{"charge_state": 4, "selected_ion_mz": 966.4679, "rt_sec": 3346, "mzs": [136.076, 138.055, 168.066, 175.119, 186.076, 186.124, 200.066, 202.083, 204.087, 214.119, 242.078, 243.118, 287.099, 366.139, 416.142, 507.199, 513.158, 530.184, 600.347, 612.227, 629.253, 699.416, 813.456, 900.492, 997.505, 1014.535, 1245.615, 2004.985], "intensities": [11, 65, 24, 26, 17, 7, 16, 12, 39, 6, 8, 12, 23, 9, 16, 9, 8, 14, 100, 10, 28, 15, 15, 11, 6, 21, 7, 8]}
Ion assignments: 175.12 is y1 +R | 600.35 is y5 | 699.42 is y6 +V | 813.46 is y7 +N | 900.49 is y8 +S | 1014.54 is y9 +N | 287.10 is b2 +[Carbamidomethyl]-DN | 416.14 is b3 +E | 530.18 is b4 +N | 629.25 is b5 +V | 997.51 is y9-NH3 | 513.16 is b4-NH3 | 612.23 is b5-NH3 | 186.12 is int(NV-CO) | 202.08 is int(NS) | 214.12 is int(NV) | 136.08 is imm Y
Possible peptides:
1. [Carbamidomethyl]-DNENVVGEYSSELEKHQLYIDETVNSNVPTNIR: low, 40%
2. something else: low, 60%
Measured neutral mass: 3861.842 Da

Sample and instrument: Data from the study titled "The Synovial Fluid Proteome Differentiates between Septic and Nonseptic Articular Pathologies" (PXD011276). The origin of the sample is Equus caballus. The sample: material: synovial fluid; health: osteoarthritis; extract: ProteoMiner low-abundance protein enrichment, on-bead tryptic digest. The sample was digested using trypsin. Acquisition instrument: Q Exactive.